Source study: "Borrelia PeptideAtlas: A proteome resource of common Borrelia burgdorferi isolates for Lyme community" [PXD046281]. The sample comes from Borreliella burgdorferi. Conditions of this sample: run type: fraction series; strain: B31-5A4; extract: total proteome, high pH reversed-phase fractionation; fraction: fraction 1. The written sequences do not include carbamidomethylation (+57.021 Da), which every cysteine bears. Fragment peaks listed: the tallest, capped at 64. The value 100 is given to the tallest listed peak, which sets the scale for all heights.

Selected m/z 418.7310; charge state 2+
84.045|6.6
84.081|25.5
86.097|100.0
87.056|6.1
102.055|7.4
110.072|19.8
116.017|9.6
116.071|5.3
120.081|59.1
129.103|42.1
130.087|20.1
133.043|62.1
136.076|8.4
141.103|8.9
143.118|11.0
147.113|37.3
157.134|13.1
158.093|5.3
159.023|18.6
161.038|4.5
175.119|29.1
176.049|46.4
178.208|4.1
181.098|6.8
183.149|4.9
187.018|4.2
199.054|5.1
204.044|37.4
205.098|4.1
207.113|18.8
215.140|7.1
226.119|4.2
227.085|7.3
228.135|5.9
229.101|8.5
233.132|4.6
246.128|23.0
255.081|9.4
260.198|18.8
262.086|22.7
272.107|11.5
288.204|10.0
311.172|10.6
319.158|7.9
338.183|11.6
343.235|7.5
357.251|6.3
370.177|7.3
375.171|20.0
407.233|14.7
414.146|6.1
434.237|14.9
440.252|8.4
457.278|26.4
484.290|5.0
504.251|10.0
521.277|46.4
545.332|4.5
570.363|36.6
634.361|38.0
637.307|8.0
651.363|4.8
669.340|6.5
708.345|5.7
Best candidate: KFASN(+0.98)LR (80%); or KFASNLR as its M+1 isotope (5%)
The 1 Da shift has two readings: isotope or deamidation.
Neutral mass: 835.447 Da
Identified fragments (best match):
84.081 → immonium K-NH3
86.097 → immonium L/I
120.081 → immonium F
158.093 → y1-NH3
175.119 → y1
288.204 → y2
434.237 → b4
708.345 → y6